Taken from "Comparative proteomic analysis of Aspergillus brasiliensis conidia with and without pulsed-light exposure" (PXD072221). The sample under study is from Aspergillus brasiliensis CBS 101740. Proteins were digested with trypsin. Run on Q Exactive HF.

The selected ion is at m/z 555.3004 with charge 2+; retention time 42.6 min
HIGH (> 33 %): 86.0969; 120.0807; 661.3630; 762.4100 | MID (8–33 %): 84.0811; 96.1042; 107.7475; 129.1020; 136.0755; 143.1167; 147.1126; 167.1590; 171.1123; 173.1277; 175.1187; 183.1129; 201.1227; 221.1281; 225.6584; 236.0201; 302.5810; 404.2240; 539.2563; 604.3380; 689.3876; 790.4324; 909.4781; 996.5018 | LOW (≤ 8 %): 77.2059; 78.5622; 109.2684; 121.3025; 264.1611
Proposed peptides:
- ISFTGSIATGR	99%
Calculated monoisotopic mass: 1108.5877 Da | Mass error: -1.3 ppm | Intensity explained: 62% | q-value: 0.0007 | Neutral mass: 1108.586 Da | Order taken from the database: S6-I7, A8-G10
What each peak is:
- 86.0969: L/I immonium
- 120.0807: F immonium
- 173.1277: a2
- 175.1187: y1
- 183.1129: b2-H2O
- 201.1227: b2
- 404.2240: y4
- 604.3380: y6
- 661.3630: y7
- 762.4100: y8
- 909.4781: y9
- 996.5018: y10